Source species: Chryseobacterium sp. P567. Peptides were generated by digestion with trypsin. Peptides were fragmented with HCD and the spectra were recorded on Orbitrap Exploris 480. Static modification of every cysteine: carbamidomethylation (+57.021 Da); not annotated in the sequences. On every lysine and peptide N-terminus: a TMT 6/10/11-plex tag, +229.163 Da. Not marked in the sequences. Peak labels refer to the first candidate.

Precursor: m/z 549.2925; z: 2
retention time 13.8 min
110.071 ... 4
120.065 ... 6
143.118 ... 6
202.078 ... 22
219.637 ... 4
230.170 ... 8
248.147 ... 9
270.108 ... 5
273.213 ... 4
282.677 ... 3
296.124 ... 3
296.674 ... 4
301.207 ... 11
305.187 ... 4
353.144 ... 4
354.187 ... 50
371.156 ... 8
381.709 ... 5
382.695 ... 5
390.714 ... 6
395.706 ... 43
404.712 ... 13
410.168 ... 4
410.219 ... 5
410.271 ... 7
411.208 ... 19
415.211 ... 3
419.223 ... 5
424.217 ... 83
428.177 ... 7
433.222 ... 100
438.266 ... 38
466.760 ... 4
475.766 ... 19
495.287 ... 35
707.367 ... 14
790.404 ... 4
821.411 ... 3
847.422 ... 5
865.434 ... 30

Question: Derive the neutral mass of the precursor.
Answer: 1096.570 Da. Working: subtract the proton mass 1.00728 from the m/z, then multiply by 2.

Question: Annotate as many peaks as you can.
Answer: 110.071 is imm H, 120.065 is y1, 230.170 is whole tag, 270.108 is int GPD, 273.213 is a1, 296.674 is b4^2, 301.207 is b1, 354.187 is b5^2, 371.156 is int GPDT, 395.706 is b6-H2O^2, 404.712 is b6^2, 410.271 is a2, 424.217 is b7-H2O^2, 433.222 is b7^2, 438.266 is b2, 495.287 is b3, 707.367 is b5, 790.404 is b6-H2O, 847.422 is b7-H2O, 865.434 is b7

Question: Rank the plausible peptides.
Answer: AHGPDTGIT, almost certain, 99%